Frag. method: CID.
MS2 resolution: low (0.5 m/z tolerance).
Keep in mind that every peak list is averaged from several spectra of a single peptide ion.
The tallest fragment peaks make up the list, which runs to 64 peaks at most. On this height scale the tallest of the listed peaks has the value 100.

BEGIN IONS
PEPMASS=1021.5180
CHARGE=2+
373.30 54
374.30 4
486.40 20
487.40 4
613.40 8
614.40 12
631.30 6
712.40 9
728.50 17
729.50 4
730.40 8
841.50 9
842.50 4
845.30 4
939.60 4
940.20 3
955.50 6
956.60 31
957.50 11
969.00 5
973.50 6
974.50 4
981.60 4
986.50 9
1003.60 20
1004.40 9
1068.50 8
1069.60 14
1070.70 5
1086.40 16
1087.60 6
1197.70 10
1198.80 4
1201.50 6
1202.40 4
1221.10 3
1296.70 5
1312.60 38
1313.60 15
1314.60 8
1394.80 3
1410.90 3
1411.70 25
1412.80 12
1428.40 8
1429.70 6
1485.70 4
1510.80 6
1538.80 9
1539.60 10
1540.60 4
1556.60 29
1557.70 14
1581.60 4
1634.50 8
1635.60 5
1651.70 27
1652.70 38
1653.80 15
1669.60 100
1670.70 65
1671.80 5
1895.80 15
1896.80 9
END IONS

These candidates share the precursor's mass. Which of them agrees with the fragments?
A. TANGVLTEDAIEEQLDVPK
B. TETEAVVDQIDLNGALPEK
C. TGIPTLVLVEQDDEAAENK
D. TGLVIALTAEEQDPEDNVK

It's B: TETEAVVDQIDLNGALPEK.

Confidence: 99%
Labelled peaks:
- 373.30: y3
- 486.40: y4
- 614.40: y6
- 728.50: y7
- 841.50: y8
- 956.60: y9
- 1069.60: y10
- 1197.70: y11
- 1312.60: y12
- 1510.80: y14
- 631.30: b6
- 730.40: b7
- 845.30: b8
- 973.50: b9
- 1086.40: b10
- 1201.50: b11
- 1485.70: b14
- 1556.60: b15
- 1669.60: b16
- 1895.80: b18
- 939.60: y9-NH3
- 1394.80: y13-NH3
- 613.40: b6-H2O
- 712.40: b7-H2O
- 955.50: b9-H2O
- 1068.50: b10-H2O
- 1296.70: b12-H2O
- 1538.80: b15-H2O
- 1539.60: b15-NH3
- 1651.70: b16-H2O
- 1652.70: b16-NH3
- 1411.70: y13 or b13-NH3
- 374.30: y3 isotope
- 487.40: y4 isotope
- 729.50: y7 isotope
- 842.50: y8 isotope
- 957.50: y9 isotope
- 974.50: b9 isotope
- 1070.70: y10 isotope
- 1087.60: b10 isotope
- 1198.80: y11 isotope
- 1202.40: b11 isotope
- 1313.60: y12 isotope
- 1540.60: b15-NH3 isotope
- 1557.70: b15 isotope
- 1653.80: b16-NH3 isotope
- 1670.70: b16 isotope
- 1896.80: b18 isotope